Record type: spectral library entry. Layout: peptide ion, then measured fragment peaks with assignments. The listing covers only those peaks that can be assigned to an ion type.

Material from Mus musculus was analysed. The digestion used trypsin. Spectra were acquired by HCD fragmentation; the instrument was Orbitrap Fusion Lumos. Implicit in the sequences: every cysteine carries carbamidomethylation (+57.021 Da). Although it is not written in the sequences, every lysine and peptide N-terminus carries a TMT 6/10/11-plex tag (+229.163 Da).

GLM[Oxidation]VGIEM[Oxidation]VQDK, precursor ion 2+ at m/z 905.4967
(376.276 100) (y(1))
(873.497 86) (parent-CH4SO++)
(230.170 83) (tag ion)
(1100.615 55) (y(8)-CH4SO)
(372.281 44) (a(2))
(400.276 43) (b(2))
(881.529 42) (b(7)-CH4SO)
(483.313 41) (b(3)-CH4SO)
(639.403 39) (b(5)-CH4SO)
(801.467 36) (y(5)-CH4SO)
(619.362 34) (y(3))
(930.509 31) (y(6)-CH4SO)
(752.487 29) (b(6)-CH4SO)
(582.382 28) (b(4)-CH4SO)
(287.192 27) (b(1))
(547.311 24) (b(3))
(1199.683 22) (y(9)-CH4SO)
(718.430 21) (y(4))
(491.303 20) (y(2))
(945.527 13) (b(7))
(1370.719 13) (b(11)-CH4SO)
(798.479 13) (b(6)-H2O)
Probability correct: 0.99

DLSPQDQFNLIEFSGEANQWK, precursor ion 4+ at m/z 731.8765
(376.276 100) (y(1))
(545.314 91) (b(3))
(562.355 63) (y(2))
(885.453 38) (b(6))
(770.425 36) (b(5))
(1013.510 33) (b(7))
(120.081 33) (imm. F)
(230.170 22) (tag ion)
(804.456 20) (y(4))
(458.281 18) (b(2))
(673.386 15) (y(3)-NH3)
(226.118 15) (internal-PQ)
(527.304 15) (b(3)-H2O)
(341.146 14) (internal-PQD)
(875.495 14) (y(5))
(690.414 12) (y(3))
(159.092 11) (imm. W)
(1061.556 11) (y(7))
(1274.621 11) (b(9))
(1160.580 11) (b(8))
(262.118 10) (internal-FN)
(1148.594 10) (y(8))
(787.430 9) (y(4)-NH3)
(345.198 9) (b(1))
(215.139 9) (internal-IE-CO)
(243.134 8) (internal-IE)
(228.134 8) (internal-NL)
(200.139 8) (internal-NL-CO)
(274.103 8) (internal-SGE)
Probability correct: 0.99

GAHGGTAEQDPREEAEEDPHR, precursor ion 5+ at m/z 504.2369
(409.231 100) (y(3))
(205.119 91) (y(3)++)
(346.688 58) (b(6)-H2O++)
(175.119 46) (y(1))
(312.178 46) (y(2))
(355.693 43) (b(6)++)
(305.169 40) (b(5)++)
(455.733 40) (b(8)++)
(583.284 39) (internal-PREEA)
(512.246 36) (internal-PREE)
(712.326 33) (internal-PREEAE)
(577.275 28) (b(10)++)
(382.206 27) (b(7)-H2O++)
(358.228 23) (b(2))
(248.147 22) (b(3)++)
(495.287 22) (b(3))
(653.301 19) (y(5))
(276.658 18) (b(4)++)
(391.211 16) (b(7)++)
(609.332 13) (b(5))
(710.377 13) (b(6))
(235.119 11) (internal-PH)
(519.763 10) (b(9)++)
Probability correct: 0.99

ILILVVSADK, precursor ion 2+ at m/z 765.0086
(230.170 100) (tag ion)
(456.338 76) (b(2))
(343.254 65) (b(1))
(376.276 65) (y(1))
(682.506 57) (b(4))
(569.423 56) (b(3))
(781.575 47) (b(5))
(748.440 42) (y(5))
(847.508 38) (y(6))
(315.259 37) (a(1))
(960.593 37) (y(7))
(649.371 33) (y(4))
(1186.761 31) (y(9))
(1073.676 23) (y(8))
(880.643 16) (b(6))
(1153.740 9) (b(9))
(491.302 9) (y(2))
(428.344 9) (a(2))
(562.340 8) (y(3))
(654.512 8) (a(4))
(227.175 7) (internal-LI)
(967.672 7) (b(7))
(1020.703 6) (b(8)-H2O)
Probability correct: 0.99